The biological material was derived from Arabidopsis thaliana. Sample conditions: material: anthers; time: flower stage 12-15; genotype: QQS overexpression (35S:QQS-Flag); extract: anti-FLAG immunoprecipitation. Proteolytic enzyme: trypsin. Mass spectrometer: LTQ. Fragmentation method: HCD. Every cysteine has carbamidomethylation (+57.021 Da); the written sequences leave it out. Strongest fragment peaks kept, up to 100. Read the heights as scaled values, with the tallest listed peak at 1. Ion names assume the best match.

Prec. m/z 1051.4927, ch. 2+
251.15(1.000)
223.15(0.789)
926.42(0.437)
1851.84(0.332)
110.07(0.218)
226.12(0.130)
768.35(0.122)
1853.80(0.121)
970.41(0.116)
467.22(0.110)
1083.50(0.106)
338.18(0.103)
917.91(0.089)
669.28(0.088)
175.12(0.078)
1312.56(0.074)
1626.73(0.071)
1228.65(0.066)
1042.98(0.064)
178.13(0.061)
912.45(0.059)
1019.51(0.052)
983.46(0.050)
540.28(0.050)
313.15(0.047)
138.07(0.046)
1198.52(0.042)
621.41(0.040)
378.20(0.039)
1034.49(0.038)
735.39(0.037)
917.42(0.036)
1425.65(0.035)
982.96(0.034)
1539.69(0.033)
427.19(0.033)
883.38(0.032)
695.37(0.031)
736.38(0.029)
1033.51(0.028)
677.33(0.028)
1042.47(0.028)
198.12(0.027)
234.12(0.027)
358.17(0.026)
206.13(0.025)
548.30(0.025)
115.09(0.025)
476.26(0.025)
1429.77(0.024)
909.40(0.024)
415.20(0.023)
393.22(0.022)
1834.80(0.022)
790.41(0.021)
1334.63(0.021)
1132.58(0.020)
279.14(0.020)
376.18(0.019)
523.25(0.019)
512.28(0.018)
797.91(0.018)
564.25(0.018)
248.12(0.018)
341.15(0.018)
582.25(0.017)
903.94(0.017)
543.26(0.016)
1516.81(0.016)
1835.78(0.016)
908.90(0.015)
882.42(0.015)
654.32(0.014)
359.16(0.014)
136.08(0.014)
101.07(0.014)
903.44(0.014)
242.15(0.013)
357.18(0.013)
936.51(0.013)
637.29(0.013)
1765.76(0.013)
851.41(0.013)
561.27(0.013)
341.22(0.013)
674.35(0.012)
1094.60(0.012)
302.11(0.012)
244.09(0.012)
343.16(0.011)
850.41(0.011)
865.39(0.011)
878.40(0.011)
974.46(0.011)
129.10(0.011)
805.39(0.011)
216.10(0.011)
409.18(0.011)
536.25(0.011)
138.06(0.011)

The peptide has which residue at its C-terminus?
It is arginine (R).

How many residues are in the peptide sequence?
18 residues in total.

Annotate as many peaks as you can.
175.12: y1+ | 338.18: y2+ | 467.22: y3+ | 582.25: y4+ | 669.28: y5+ | 768.35: y6+ | 883.38: y7+ | 970.41: y8+ | 1083.50: y9+ | 1198.52: y10+ | 1312.56: y11+ | 1425.65: y12+ | 1539.69: y13+ | 1626.73: y14+ | 1851.84: y16+ | 926.42: y16++ | 982.96: y17++ | 251.15: b2+ | 476.26: b4+ | 677.33: b6+ | 1132.58: b10+ | 1334.63: b12+ | 564.25: y4-H2O+ | 1834.80: y16-NH3+ | 917.42: y16-H2O++ | 917.91: y16-NH3++ | 974.46: y17-NH3++ | 223.15: a2+ | 1042.98: precursor-NH3++ | 198.12: internal PQ-CO | 216.10: internal QS | 226.12: internal PQ | 313.15: internal PQS | 343.16: internal LND | 427.19: internal PQSN | 540.28: internal PQSNL | 654.32: internal PQSNLN | 101.07: immonium Q | 110.07: immonium H | 136.08: immonium Y | 983.46: y17++ 13C

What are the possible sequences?
HLPQSNLNDISDVSDEYR
Certainty: 99%

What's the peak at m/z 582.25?
Peak at m/z 582.25, assigned y4+: the last 4 residues (DEYR), charge 1+.

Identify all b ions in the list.
b2, b4, b6, b10 and b12.

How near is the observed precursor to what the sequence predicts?
By calculation the m/z is 1051.4929, which means an error of -0.2 ppm.